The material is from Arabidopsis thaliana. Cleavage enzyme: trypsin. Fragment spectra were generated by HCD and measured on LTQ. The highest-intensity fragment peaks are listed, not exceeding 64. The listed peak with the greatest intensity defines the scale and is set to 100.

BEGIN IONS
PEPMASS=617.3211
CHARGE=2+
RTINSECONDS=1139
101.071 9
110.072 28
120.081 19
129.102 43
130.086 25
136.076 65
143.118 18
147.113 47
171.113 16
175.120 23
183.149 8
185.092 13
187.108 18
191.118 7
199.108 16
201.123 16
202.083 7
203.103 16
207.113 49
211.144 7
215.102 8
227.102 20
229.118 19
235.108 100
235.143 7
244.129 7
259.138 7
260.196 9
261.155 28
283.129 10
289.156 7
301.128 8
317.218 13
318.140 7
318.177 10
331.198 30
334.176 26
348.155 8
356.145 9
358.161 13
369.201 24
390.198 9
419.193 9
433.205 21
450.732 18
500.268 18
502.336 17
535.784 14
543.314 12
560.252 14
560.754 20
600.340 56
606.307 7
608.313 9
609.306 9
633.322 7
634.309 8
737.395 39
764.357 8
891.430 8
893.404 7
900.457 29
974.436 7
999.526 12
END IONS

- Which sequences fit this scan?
  YAVYHGPEGLK
Match confidence: very likely

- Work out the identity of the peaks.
  110.072  immonium H
129.102  y1-18
130.086  y1-17
136.076  immonium Y
143.118  int AV-28
147.113  y1
171.113  int AV
199.108  int PE-28
207.113  a2
227.102  int PE
235.108  b2
260.196  y2
301.128  int YH
317.218  y3
334.176  b3
369.201  y7^2
450.732  y8^2
500.268  y9^2
535.784  y10^2
543.314  y5
600.340  y6
608.313  precursor-18^2
737.395  y7
900.457  y8
974.436  b9
999.526  y9

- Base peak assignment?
  At m/z 235.108: b2, corresponding to the first 2 residues (YA), charge 1+.

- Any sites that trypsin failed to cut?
  No missed sites.

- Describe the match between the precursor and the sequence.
  Since the calculated m/z is 617.3168, the error works out to +7.0 ppm.

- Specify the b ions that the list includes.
  b2, b3 and b9.